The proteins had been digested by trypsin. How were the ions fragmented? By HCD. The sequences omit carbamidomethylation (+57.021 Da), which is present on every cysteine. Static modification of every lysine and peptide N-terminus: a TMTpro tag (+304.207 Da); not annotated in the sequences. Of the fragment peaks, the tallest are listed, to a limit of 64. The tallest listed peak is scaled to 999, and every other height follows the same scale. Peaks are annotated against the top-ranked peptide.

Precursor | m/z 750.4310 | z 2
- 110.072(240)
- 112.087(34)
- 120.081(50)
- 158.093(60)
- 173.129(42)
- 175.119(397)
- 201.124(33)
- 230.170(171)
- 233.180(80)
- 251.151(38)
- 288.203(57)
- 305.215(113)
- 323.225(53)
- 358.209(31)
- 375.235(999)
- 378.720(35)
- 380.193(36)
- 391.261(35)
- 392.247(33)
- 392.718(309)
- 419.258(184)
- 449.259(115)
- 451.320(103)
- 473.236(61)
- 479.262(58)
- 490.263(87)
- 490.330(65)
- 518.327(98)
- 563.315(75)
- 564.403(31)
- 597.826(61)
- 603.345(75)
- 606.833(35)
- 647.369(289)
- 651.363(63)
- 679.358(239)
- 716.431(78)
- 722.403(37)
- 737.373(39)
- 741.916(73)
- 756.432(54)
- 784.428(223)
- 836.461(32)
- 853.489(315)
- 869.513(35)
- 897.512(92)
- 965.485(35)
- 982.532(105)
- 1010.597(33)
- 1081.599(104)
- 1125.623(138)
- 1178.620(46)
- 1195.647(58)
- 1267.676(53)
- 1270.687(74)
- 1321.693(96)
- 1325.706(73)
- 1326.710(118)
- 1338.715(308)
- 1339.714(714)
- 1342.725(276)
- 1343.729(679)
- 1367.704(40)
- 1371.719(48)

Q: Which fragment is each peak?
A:
  175.12 y1
  288.20 y2
  375.24 y3
  490.26 y4
  603.35 y5
  716.43 y6
  853.49 y7
  982.53 y8
  1081.60 y9
  419.26 b1
  518.33 b2
  647.37 b3
  784.43 b4
  897.51 b5
  449.26 b5^2
  1010.60 b6
  1125.62 b7
  563.32 b7^2
  606.83 b8^2
  158.09 y1-NH3
  358.21 y3-NH3
  473.24 y4-NH3
  836.46 y7-NH3
  597.83 b8-H2O^2
  391.26 a1
  490.33 a2
  756.43 a4
  869.51 a5
  741.92 precursor-NH3^2
  173.13 SL-CO internal
  201.12 SL internal
  251.15 HI internal
  380.19 EHI internal
  479.26 VEHI internal
  110.07 H immonium
  112.09 R-NH3 immonium
  305.22 tag ion

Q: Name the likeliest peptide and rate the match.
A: NVEHIIDSLR
ID confidence: very strong

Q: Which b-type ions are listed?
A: b1, b2, b3, b4, b5, b6, b7 and b8.

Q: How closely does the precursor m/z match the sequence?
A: The expected m/z is 750.4287, making the error +3.1 ppm.